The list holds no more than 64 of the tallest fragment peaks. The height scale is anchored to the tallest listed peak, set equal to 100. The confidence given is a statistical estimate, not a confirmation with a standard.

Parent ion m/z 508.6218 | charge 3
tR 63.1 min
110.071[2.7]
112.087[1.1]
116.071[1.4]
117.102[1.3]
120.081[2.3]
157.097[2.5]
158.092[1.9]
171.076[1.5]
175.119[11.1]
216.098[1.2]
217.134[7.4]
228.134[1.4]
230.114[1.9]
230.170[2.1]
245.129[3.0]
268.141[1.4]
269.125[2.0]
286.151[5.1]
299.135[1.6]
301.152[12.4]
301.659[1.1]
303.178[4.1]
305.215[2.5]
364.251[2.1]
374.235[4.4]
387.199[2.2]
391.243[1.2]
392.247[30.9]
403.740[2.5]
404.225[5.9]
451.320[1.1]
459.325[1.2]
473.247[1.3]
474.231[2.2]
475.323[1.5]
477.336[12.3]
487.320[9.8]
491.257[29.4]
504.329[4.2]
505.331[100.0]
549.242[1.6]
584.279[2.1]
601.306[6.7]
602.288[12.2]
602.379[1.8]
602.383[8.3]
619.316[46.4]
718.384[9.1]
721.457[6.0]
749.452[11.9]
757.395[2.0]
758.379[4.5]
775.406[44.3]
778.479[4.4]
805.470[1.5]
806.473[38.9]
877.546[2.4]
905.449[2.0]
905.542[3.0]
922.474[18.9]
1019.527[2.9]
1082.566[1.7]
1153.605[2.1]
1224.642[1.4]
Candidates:
1) (tmtpro)-SLPFGVQSTQR | 99%
Modifications: a TMTpro tag on the N-terminus
Chemical formula: C61[13C]7H111N17[15N]2O20
Mass error: +0.5 ppm
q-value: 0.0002
Protein match: Dipeptidyl peptidase 2 (Dpp7, Q9EPB1)
Residues: 123-133
Protein's organism: Rattus norvegicus
Order not fixed by the main ion series: none
Peaks accounted for: 112.087 imm. R-NH3, 120.081 imm. F, 157.097 int. GV, 158.092 y1-NH3, 175.119 y1, 216.098 int. QS, 217.134 int. PF-CO, 228.134 int. VQ, 230.114 int. TQ, 245.129 int. PF, 286.151 y2-NH3, 303.178 y2, 305.215 cleaved tag, 364.251 a1, 387.199 y3-NH3, 392.247 b1, 404.225 y3, 473.247 y4-H2O, 474.231 y4-NH3, 477.336 a2, 487.320 b2-H2O, 491.257 y4, 505.331 b2, 601.306 y5-H2O, 602.288 y5-NH3, 602.383 b3, 619.316 y5, 718.384 y6, 721.457 a4, 749.452 b4, 757.395 y7-H2O, 758.379 y7-NH3, 775.406 y7, 778.479 a5, 806.473 b5, 877.546 a6, 905.449 y8-NH3, 905.542 b6, 922.474 y8, 1019.527 y9

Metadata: Species of origin: Rattus norvegicus. Conditions of this sample: material: hippocampus; time: young adult (8 weeks old at start); tmt mix: ethanol gavage and water gavage rats; fraction: 12. Digestion enzyme: trypsin. The instrument was Q Exactive HF.